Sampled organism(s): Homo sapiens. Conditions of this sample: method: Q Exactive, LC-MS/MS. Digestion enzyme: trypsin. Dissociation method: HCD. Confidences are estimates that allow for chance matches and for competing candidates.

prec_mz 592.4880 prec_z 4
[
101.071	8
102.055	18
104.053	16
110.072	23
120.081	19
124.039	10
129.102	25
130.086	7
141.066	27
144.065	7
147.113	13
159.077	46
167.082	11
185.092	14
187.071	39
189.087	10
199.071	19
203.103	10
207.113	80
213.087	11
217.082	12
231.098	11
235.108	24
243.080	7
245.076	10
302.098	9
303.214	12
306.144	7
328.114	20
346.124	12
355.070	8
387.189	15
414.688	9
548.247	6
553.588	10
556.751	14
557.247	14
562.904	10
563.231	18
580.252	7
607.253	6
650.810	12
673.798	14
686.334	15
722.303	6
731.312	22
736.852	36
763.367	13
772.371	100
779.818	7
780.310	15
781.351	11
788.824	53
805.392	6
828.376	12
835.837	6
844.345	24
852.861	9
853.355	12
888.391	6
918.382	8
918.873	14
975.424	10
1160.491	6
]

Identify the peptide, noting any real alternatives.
{"GEDTEMQN[Deamidated]DSFHSDSHMDRK": "probable"}

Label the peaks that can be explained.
[(788.824, "y13²⁺"), (159.077, "a2"), (187.071, "b2"), (129.102, "y1-H2O"), (844.345, "y14-NH3²⁺"), (110.072, "imm. H"), (731.312, "y12²⁺"), (328.114, "int. EDT-H2O"), (120.081, "imm. F"), (102.055, "imm. E"), (104.053, "imm. M"), (387.189, "y6²⁺"), (686.334, "y5"), (780.310, "y13-NH3²⁺"), (673.798, "y11²⁺"), (556.751, "y9²⁺"), (147.113, "y1"), (346.124, "int. EDT"), (853.355, "y14²⁺ M+1"), (303.214, "y2"), (975.424, "y8"), (852.861, "y14²⁺"), (302.098, "b3"), (918.382, "y15²⁺"), (101.071, "imm. Q"), (130.086, "y1-NH3"), (779.818, "y13-H2O²⁺"), (888.391, "y7"), (722.303, "y12-H2O²⁺")]

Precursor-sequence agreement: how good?
Calculated m/z: 592.4867; error: +2.3 ppm.

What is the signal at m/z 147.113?
What appears at m/z 147.113 is y1, namely the last residue (K), charge 1+.

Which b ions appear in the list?
b2 and b3.

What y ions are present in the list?
y1, y2, y5, y6, y7, y8, y9, y11, y12, y13, y14 and y15.